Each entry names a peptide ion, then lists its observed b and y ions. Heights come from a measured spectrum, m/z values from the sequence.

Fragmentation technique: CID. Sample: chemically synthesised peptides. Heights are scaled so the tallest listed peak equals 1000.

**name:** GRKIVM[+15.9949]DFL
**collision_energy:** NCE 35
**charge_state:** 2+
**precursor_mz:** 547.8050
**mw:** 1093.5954
#m/z, 相対強度, 帰属
214.13, 33, b2+
228.16, 2, b4++
277.69, 4, b5++
279.17, 201, y2+
342.22, 37, b3+
351.21, 126, b6++
394.20, 18, y3+
408.72, 498, b7++
441.24, 79, y7++
455.31, 117, b4+
482.26, 1000, b8++
519.29, 11, y8++
541.23, 23, y4+
554.38, 148, b5+
640.30, 24, y5+
701.41, 225, b6+
753.39, 26, y6+
816.44, 315, b7+
881.48, 19, y7+
963.51, 19, b8+

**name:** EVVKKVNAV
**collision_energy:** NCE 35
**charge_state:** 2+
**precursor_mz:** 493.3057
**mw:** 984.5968
#m/z, 相対強度, 帰属
189.12, 115, y2+
229.12, 374, b2+
292.69, 2, b5++
303.17, 104, y3+
328.19, 75, b3+
329.72, 107, y6++
342.23, 27, b6++
379.25, 940, y7++
399.25, 117, b7++
402.23, 60, y4+
428.78, 589, y8++
434.77, 925, b8++
456.28, 25, b4+
530.33, 630, y5+
584.38, 81, b5+
658.42, 856, y6+
683.45, 156, b6+
757.49, 1000, y7+
797.49, 77, b7+
856.56, 4, y8+
868.53, 64, b8+

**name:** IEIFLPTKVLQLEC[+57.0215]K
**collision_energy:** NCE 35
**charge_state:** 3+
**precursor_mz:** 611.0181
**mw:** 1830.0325
#m/z, 相対強度, 帰属
218.60, 1, y3++
243.13, 251, b2+
275.14, 1, y4++
307.14, 20, y2+
339.17, 33, y5++
356.22, 65, b3+
395.71, 14, y6++
436.19, 27, y3+
445.24, 5, y7++
471.79, 16, b8++
503.29, 72, b4+
509.29, 37, y8++
521.32, 59, b9++
549.27, 69, y4+
559.82, 21, y9++
577.86, 36, b10++
616.37, 8, b5+
641.89, 13, b11++
664.88, 216, y11++
677.33, 61, y5+
698.43, 28, b12++
713.42, 12, b6+
738.42, 373, y12++
762.96, 13, b13++
790.41, 52, y6+
794.96, 1000, y13++
814.47, 5, b7+
842.97, 8, b14++
859.48, 72, y14++
889.48, 23, y7+
942.57, 8, b8+
1017.58, 8, y8+
1041.63, 24, b9+
1118.62, 1, y9+
1154.72, 5, b10+
1215.68, 1, y10+
1282.78, 1, b11+
1395.86, 1, b12+